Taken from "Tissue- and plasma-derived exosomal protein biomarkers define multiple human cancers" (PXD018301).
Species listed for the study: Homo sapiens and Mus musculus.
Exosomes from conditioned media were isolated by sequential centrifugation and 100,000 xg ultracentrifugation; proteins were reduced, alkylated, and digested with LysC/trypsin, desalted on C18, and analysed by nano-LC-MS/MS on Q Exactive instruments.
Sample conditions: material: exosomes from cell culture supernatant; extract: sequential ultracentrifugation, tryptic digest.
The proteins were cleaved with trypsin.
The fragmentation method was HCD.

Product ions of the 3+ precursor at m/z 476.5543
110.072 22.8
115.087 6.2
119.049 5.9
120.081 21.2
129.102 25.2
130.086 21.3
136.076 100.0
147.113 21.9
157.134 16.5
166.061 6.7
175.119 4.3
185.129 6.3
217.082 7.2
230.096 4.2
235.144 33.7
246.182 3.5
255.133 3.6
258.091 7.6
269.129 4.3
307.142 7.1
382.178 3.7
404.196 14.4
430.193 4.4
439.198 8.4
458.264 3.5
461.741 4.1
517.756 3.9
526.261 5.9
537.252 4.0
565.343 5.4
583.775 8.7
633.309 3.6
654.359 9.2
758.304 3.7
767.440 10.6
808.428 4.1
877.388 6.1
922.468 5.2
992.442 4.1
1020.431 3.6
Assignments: 147.113 y1; 307.142 y2; 404.196 y3; 992.442 y8; 166.061 b1; 537.252 b4; 269.129 b4^2; 382.178 b6^2; 877.388 b7; 439.198 b7^2; 129.102 y1-H2O; 130.086 y1-NH3; 430.193 b7-H2O^2; 110.072 Imm-H; 120.081 Imm-F
Best match: [+27.9949]-HNRTPENFPC[+57.0215]K 85%
Precursor mass error: -0.1 ppm
Intensity explained: 39%
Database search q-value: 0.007
Neutral mass: 1426.641 Da
Order not shown by the fragments: N2-R3, P5-E6